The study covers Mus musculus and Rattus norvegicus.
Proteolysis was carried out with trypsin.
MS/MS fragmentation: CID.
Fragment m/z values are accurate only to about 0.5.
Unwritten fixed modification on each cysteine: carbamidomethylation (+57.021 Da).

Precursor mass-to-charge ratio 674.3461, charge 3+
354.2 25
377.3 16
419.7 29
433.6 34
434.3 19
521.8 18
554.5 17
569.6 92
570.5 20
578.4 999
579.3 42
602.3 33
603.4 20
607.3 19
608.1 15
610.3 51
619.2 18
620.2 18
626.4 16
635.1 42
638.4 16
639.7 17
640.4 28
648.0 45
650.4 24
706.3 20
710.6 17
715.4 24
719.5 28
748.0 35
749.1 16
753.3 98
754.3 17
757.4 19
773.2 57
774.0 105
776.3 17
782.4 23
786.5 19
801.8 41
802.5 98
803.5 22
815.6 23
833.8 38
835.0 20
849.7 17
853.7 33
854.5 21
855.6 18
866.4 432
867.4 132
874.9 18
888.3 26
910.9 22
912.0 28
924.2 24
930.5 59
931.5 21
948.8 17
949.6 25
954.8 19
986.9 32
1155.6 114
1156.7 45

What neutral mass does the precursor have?
Evaluating 3 × (m/z − 1.00728) gives 2020.016 Da.

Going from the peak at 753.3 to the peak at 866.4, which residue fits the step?
The separation is 113.1, consistent with leucine or isoleucine (L/I) at residue mass 113.1.

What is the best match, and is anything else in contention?
M[+15.9949]KGFCLIPQQSINEAIR
Assignment confidence: 99%

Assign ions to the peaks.
569.6 [y_10-18^2+ or y_10-17^2+], 578.4 [y_10^2+], 602.3 [y_5], 610.3 [b_10^2+], 635.1 [y_11^2+], 640.4 [b_5], 715.4 [y_6], 753.3 [b_6], 754.3 [b_6 isotope], 802.5 [y_7], 803.5 [y_7 isotope], 866.4 [b_7], 924.2 [b_16^2+], 930.5 [y_8], 931.5 [y_8 isotope], 1155.6 [y_10], 1156.7 [y_10 isotope]

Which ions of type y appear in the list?
y5, y6, y7, y8, y10 and y11.

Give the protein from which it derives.
Glutamate receptor 1 (Gria1, P23818, Mus musculus), residues 839 to 855; the same sequence is also encoded elsewhere (other genes: 1).